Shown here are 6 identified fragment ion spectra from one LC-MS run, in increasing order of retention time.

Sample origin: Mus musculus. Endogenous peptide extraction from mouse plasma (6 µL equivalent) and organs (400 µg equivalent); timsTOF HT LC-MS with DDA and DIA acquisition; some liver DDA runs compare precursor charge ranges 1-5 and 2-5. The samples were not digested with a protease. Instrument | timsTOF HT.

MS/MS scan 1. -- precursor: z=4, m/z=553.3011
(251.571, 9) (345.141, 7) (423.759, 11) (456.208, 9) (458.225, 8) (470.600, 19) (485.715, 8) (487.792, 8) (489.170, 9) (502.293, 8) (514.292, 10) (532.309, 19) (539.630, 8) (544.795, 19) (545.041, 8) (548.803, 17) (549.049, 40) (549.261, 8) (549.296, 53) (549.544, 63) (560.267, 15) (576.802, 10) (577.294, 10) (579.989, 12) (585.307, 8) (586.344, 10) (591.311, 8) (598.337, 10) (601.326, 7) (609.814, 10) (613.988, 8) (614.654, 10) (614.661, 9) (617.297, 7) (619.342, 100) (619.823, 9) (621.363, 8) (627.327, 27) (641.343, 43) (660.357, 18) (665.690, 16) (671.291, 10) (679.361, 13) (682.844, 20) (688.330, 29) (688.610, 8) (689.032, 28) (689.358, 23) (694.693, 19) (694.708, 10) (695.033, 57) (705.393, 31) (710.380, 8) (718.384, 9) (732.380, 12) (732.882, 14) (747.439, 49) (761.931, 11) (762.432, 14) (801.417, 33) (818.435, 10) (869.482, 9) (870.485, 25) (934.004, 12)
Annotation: 532.31 is y5; 619.34 is y6 +S; 747.44 is y7 +K; 423.76 is y8^2+ +V; 487.79 is y9^2+ +Q; 641.34 is y12^2+ +SYG; 705.39 is y13^2+ +K; 470.60 is y13^3+; 761.93 is y14^2+ +I; 869.48 is y16^2+ +SQ; 579.99 is y16^3+; 934.00 is y17^2+ +E; 665.69 is y18^3+ +Q; 694.69 is y19^3+ +S; 560.27 is b5; 688.33 is b6 +Q; 801.42 is b7 +I; 682.84 is b12^2+; 732.38 is b13^2+ +V; 514.29 is y5-H2O; 601.33 is y6-H2O; 456.21 is b4-NH3; 671.29 is b6-NH3; 609.81 is b11-H2O^2+; 548.80 is precursor-H2O^4+; 549.05 is precursor-NH3^4+; 345.14 is int. SQE; 458.23 is int. ESQI; 549.30 is precursor-NH3^4+ isotope; 549.54 is precursor-NH3^4+ 2nd isotope; 732.88 is b13^2+ isotope; 762.43 is y14^2+ isotope
Proposed peptide: KSQESQIKSYGQVKSSGQLK
How sure: 0.99
Could also be: nothing close
Mods: none | Calculated monoisotopic mass: 2209.1703 Da | Share of listed intensity explained: 64% | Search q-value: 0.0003 | Stretches of unproven order: S9-G11, S16-K20

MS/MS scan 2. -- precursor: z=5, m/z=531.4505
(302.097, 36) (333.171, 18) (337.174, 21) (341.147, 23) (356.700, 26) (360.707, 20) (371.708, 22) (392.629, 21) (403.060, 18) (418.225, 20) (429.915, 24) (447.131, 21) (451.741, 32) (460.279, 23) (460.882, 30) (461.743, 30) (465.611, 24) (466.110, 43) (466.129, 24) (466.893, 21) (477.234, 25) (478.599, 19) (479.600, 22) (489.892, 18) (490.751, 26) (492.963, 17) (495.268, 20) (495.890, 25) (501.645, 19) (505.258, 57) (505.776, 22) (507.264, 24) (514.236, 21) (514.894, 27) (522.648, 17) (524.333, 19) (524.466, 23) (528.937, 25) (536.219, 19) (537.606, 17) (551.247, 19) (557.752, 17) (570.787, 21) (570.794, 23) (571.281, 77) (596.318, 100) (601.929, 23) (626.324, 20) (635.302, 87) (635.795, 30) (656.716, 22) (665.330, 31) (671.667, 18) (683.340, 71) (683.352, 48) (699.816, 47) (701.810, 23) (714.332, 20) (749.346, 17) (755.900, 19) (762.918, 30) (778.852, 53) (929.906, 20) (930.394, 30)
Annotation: 418.23 is y7^2+; 461.74 is y8^2+ +S; 505.26 is y9^2+ +S; 337.17 is y9^3+; 570.79 is y10^2+ +M; 635.30 is y11^2+ +E; 699.82 is y12^2+ +E; 466.89 is y12^3+; 495.89 is y13^3+ +S; 778.85 is y14^2+ +A; 596.32 is b5; 683.35 is b6 +S; 665.33 is b6-H2O; 333.17 is b6-H2O^2+; 302.10 is int. GDE; 341.15 is int. PQD
Proposed peptide: VRPQDSIGDEASEEMSSSSSSRRR
How sure: 0.90
Could also be: nothing close
Mods: none | Calculated monoisotopic mass: 2652.2158 Da | Share of listed intensity explained: 35% | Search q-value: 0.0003 | Stretches of unproven order: V1-D5, I7-E10, S18-R24

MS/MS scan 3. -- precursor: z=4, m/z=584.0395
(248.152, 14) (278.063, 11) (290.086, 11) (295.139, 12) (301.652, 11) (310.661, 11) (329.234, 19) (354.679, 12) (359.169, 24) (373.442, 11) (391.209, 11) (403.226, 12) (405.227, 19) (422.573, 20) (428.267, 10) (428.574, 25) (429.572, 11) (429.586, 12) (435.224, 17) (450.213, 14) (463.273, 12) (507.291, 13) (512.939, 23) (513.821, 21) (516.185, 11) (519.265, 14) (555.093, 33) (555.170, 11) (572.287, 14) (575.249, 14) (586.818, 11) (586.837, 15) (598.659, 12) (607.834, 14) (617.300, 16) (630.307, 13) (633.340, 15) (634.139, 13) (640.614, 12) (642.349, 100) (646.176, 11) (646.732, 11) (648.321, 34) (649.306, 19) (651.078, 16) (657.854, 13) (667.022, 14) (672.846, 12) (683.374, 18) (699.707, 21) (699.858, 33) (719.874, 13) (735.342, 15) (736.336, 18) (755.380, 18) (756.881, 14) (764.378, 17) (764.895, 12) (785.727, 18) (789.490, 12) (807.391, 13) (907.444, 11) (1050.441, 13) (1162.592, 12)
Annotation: 463.27 is y8^2+; 642.35 is y12^2+; 428.57 is y12^3+; 699.86 is y13^2+ +D; 764.38 is y14^2+ +E; 907.44 is y17^2+ +QSA; 648.32 is b5; 735.34 is b6 +S; 1050.44 is b9 +AED; 633.34 is y12-H2O^2+; 755.38 is y14-H2O^2+; 630.31 is b5-H2O; 359.17 is b6-H2O^2+; 405.23 is a3; 391.21 is int. RFS; 519.27 is int. RFSQ
Proposed peptide: ERFSQSAEDPSSSHMGIKIRA
How sure: 0.90
Could also be: nothing close
Mods: none | Calculated monoisotopic mass: 2332.1230 Da | Share of listed intensity explained: 35% | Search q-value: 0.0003 | Stretches of unproven order: E1-S4, P10-S13, H14-A21

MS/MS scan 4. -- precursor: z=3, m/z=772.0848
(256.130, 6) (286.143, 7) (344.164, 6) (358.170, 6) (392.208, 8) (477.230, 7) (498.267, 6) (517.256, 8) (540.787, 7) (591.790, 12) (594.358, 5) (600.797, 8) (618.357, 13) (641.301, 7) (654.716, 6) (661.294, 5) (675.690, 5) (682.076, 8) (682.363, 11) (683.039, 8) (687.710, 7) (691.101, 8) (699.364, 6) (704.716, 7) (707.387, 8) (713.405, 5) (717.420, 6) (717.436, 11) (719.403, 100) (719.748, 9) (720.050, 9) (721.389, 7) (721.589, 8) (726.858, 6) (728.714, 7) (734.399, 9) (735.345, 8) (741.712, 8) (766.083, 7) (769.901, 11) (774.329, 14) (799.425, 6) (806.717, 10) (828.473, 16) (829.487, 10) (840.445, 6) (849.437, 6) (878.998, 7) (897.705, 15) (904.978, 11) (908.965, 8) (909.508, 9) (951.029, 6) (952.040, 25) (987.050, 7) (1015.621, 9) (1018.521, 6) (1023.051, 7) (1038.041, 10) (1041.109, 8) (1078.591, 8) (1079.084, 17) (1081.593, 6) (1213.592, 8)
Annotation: 618.36 is y6; 717.42 is y7 +V; 1015.62 is y10 +GLK; 594.36 is y12^2+ +TA; 828.47 is y16^2+; 879.00 is y17^2+ +T; 951.03 is y19^2+ +SG; 1078.59 is y22^2+ +PSA; 256.13 is b3 +SAP; 799.43 is b17^2+; 641.30 is b8-H2O; 726.86 is b16-NH3^2+; 840.45 is b18-NH3^2+; 766.08 is precursor-H2O^3+; 1079.08 is y22^2+ isotope
Proposed peptide: SAPSASGTPNKETAGLKVGVSSRI
How sure: 0.90
Could also be: nothing close
Mods: none | Calculated monoisotopic mass: 2313.2288 Da | Share of listed intensity explained: 20% | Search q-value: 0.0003 | Stretches of unproven order: S1-A2, S4-A5, S6-G7, P9-E12, T13-A14, G15-K17, G19-I24

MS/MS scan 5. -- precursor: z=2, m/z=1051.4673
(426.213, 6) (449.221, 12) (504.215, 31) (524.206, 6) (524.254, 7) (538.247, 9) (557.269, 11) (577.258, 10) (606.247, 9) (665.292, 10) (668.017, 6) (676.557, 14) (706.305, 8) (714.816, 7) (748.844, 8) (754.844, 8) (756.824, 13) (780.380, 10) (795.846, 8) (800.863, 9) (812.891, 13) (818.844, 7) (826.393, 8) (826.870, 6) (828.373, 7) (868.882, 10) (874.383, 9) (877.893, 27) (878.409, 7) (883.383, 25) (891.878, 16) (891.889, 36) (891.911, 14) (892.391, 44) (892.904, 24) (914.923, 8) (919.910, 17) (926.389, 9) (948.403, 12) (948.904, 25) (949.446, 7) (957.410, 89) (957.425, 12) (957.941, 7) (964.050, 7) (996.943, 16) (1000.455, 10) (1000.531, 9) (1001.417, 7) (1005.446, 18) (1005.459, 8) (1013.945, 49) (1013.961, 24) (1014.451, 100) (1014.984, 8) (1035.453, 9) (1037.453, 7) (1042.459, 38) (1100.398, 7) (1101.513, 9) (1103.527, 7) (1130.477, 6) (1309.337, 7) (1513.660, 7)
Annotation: 524.25 is y5; 1001.42 is y10; 504.22 is b5; 826.39 is b8 +KGH; 1101.51 is b10 +FQ; 891.89 is b17^2+; 957.41 is b18^2+ +M; 1013.95 is b19^2+ +L; 449.22 is y4-H2O; 883.38 is b17-NH3^2+; 948.40 is b18-H2O^2+; 948.90 is b18-NH3^2+; 1005.45 is b19-NH3^2+; 1042.46 is precursor-H2O^2+; 892.39 is b17^2+ isotope; 1014.45 is b19^2+ isotope
Proposed peptide: [Gln->pyro-Glu]-QYGATKGHFQSSSSEGFMLG
How sure: 0.90
Could also be: nothing close
Mods: cyclisation to pyroglutamate on the N-terminus | Calculated monoisotopic mass: 2100.9211 Da | Share of listed intensity explained: 51% | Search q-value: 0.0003 | Stretches of unproven order: Q1-T5, K6-H8, F9-Q10, S11-E15, G16-F17

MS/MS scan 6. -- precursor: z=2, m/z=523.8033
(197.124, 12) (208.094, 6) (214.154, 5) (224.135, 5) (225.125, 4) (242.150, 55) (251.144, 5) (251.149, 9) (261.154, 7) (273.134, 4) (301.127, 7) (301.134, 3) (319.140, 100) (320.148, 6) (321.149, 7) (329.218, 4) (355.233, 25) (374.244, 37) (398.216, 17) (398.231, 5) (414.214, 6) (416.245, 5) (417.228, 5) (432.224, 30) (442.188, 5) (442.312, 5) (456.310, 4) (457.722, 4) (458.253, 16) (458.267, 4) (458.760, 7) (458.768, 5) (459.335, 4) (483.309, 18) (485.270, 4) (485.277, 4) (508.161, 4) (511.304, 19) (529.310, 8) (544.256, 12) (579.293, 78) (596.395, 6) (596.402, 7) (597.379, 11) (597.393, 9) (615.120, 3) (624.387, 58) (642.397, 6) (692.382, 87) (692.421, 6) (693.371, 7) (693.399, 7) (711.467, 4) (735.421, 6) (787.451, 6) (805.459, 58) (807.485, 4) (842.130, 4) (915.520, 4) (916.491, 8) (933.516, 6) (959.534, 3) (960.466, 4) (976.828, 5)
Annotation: 319.14 is y2 +HY; 432.22 is y3 +L; 579.29 is y4 +F; 692.38 is y5 +I; 805.46 is y6 +I; 933.52 is y7 +Q; 242.15 is b2 +LQ; 355.23 is b3 +I; 301.13 is y2-H2O; 414.21 is y3-H2O; 916.49 is y7-NH3; 225.13 is b2-NH3; 597.38 is b5-H2O; 214.15 is a2; 251.15 is int. LH; 374.24 is int. IIF; 398.22 is int. FLH; 511.30 is int. IFLH
Proposed peptide: LQIIFLHY
How sure: 0.99
Could also be: nothing close
Mods: none | Calculated monoisotopic mass: 1045.5961 Da | Share of listed intensity explained: 63% | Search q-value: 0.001 | Stretches of unproven order: H7-Y8